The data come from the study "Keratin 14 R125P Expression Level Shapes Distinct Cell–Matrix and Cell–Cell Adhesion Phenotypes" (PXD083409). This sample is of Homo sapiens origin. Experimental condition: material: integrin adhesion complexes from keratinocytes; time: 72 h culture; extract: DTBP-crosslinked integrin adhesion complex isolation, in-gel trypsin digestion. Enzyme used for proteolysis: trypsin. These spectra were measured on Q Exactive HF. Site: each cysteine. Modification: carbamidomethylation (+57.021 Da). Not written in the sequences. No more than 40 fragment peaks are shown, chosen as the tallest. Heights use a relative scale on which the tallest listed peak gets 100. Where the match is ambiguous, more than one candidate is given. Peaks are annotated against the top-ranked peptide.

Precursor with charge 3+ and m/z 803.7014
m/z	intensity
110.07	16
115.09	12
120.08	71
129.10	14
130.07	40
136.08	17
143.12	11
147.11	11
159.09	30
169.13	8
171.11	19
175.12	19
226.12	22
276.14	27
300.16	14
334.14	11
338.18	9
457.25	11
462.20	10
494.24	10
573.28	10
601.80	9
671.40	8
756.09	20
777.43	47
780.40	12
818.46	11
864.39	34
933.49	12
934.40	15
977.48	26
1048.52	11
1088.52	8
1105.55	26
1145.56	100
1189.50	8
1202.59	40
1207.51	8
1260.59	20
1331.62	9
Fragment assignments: 175.12 -> y1, 338.18 -> y2, 864.39 -> y6, 977.48 -> y7, 1202.59 -> y9, 601.80 -> y9++, 494.24 -> b4, 934.40 -> b8, 1207.51 -> b10, 1088.52 -> y8-NH3, 573.28 -> b5-H2O, 1189.50 -> b10-H2O, 226.12 -> internal PQ, 110.07 -> Imm-H, 120.08 -> Imm-F, 136.08 -> Imm-Y, 159.09 -> Imm-W
Best hit: LNEHPS(+27.99)NNWSPQLSYFEYR (prob. 0.35)
Observed mass: 2408.082 Da